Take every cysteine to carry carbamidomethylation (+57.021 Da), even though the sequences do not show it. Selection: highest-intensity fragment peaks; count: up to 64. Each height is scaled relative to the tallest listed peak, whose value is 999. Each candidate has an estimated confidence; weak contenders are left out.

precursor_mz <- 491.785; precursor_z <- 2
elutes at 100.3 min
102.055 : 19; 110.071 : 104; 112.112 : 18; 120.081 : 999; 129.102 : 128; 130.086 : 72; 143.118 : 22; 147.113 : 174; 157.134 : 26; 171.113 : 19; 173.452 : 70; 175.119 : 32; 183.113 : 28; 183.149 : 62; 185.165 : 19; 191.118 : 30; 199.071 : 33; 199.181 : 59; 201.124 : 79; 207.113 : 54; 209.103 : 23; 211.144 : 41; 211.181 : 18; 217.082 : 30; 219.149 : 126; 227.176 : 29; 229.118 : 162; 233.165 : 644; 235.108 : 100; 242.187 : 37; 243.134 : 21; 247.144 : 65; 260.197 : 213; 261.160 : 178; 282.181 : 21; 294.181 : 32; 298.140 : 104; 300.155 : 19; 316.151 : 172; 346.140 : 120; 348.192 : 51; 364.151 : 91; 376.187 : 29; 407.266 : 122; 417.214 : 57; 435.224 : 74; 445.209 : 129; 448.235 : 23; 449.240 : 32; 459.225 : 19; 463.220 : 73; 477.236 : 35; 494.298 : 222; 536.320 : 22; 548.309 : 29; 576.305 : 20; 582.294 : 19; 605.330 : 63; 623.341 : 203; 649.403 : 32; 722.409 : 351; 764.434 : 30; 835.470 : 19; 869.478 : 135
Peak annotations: 102.055: E immonium, 120.081: F immonium, 129.102: y1-18, 130.086: y1-17, 147.113: y1, 199.071: internal-ES-18, 201.124: internal-VE-28, 207.113: internal-SF-28, 217.082: internal-ES, 219.149: internal-FV-28, 229.118: internal-VE, 233.165: a2, 235.108: internal-SF, 242.187: y2-18, 247.144: internal-FV, 260.197: y2, 261.160: b2, 298.140: internal-VES-18, 316.151: internal-VES, 346.140: internal-ESF-18, 348.192: internal-SFL, 364.151: internal-ESF, 376.187: internal-FVE, 407.266: y3, 463.220: internal-FVES, 477.236: internal-ESFL, 494.298: y4, 548.309: a5, 576.305: b5, 605.330: y5-18, 623.341: y5, 722.409: y6, 869.478: y7
Peptide: LFVESFLK [near certain, 99%]
Formula: C49H75N9O12 | Calculated mass: 981.5535 Da | Explained intensity: 81% | Backbone bonds with an ion: 7 of 7 | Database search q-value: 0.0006 | Taxon: Fusobacterium nucleatum | Precursor neutral mass: 981.555 Da | Order not shown by the fragments: none

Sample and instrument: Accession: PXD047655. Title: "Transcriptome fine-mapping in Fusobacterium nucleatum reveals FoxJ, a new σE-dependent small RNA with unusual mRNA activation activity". Organism of origin: Fusobacterium nucleatum subsp. nucleatum ATCC 23726. Sample conditions: strain: ATCC 23726; material: cells; genome: NZ_CP028109.1. Protease: trypsin. The instrument was Orbitrap Fusion, and the fragmentation method was HCD.